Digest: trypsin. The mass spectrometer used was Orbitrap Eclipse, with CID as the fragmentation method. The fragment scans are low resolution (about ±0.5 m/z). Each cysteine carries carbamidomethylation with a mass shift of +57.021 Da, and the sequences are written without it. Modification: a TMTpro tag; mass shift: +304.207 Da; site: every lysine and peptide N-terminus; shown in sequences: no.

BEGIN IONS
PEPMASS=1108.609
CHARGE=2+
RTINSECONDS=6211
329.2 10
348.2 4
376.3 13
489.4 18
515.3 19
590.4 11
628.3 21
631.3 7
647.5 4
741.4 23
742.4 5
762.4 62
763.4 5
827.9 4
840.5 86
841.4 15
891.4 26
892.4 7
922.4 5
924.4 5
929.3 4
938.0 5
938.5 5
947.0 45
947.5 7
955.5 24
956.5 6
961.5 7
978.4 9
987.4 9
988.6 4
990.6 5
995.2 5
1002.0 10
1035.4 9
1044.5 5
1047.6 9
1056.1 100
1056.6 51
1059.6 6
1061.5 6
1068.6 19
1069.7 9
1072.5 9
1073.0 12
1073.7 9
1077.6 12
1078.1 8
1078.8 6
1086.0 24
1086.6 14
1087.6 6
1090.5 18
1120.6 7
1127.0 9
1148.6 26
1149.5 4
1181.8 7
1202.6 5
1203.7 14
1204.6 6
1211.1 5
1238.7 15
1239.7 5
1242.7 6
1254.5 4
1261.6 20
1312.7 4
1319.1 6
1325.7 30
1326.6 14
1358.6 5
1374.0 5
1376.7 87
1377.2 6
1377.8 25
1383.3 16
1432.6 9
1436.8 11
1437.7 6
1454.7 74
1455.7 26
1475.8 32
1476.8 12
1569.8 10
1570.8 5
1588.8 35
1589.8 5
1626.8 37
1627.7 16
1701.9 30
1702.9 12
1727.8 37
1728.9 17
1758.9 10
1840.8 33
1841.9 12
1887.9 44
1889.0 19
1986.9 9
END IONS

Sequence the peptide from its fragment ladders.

In neutral form, the 2+ precursor at m/z 1108.609 has a mass of 2215.203 Da.

y ladder (C-terminus first), start = water + proton (19.018):
y ion 329.2: +310.2 = a mass that would fit F + Y, or M(+15.99) + Y
y ion 515.3: +186.1 = a mass that would fit W, or A + D, or E + G, or S + V
y ion 628.3: +113.0 = L/I
y ion 741.4: +113.1 = L/I
y ion 840.5: +99.1 = V
y ion 955.5: +115.0 = D
y ion 1068.6: +113.1 = L/I
y ion 1238.7: +170.1 = a mass that would fit A + V, or G + L/I
y ion 1325.7: +87.0 = S
y ion 1454.7: +129.0 = E
y ion 1569.8: +115.1 = D
y ion 1626.8: +57.0 = G
y ion 1727.8: +101.0 = T
y ion 1840.8: +113.0 = L/I
Last y ion to MH+: 375.4 = A with the terminal +304.21

Stepping through the b ions from the N-terminus, beginning from a proton (1.007):
b1 376.3: +375.3 = A with the terminal +304.21
b2 489.4: +113.1 = L/I
b3 590.4: +101.0 = T
b4 647.5: +57.1 = G
b5 762.4: +114.9 = D
b6 891.4: +129.0 = E
b7 978.4: +87.0 = S
b8 1035.4: +57.0 = G
b9 1148.6: +113.2 = L/I
b10 1261.6: +113.0 = L/I
b11 1376.7: +115.1 = D
b12 1475.8: +99.1 = V
b13 1588.8: +113.0 = L/I
b14 1701.9: +113.1 = L/I
b15 1758.9: +57.0 = G
b16 1887.9: +129.0 = E
From the last b ion to the whole peptide (MH+, less water): 310.3 = a mass that would fit F + Y, or M(+15.99) + Y

Combined: ALTGDESGLLDVLLGE<310.2>. These steps give only the mass of each gap. Each L may be isoleucine.

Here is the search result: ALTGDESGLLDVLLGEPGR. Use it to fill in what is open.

Gap 310.2 -> PGR (310.175)
Peptide mass: 2215.202 Da (calculated).

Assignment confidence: high
Peak annotations:
329.2  y3
348.2  a1
376.3  b1
489.4  b2
515.3  y5
590.4  b3
628.3  y6
647.5  b4
741.4  y7
742.4  y7 isotope
762.4  b5
763.4  b5 isotope
840.5  y8
841.4  y8 isotope
891.4  b6
892.4  b6 isotope
938.5  y9-NH3
955.5  y9
956.5  y9 isotope
978.4  b7
1035.4  b8
1068.6  y10
1069.7  y10 isotope
1120.6  a9
1148.6  b9
1149.5  b9 isotope
1238.7  y12
1239.7  y12 isotope
1261.6  b10
1325.7  y13
1326.6  y13 isotope
1358.6  b11-H2O
1376.7  b11
1436.8  y14-H2O
1454.7  y14
1455.7  y14 isotope
1475.8  b12
1476.8  b12 isotope
1569.8  y15
1588.8  b13
1589.8  b13 isotope
1626.8  y16
1627.7  y16 isotope
1701.9  b14
1702.9  b14 isotope
1727.8  y17
1728.9  y17 isotope
1758.9  b15
1840.8  y18
1841.9  y18 isotope
1887.9  b16
1889.0  b16 isotope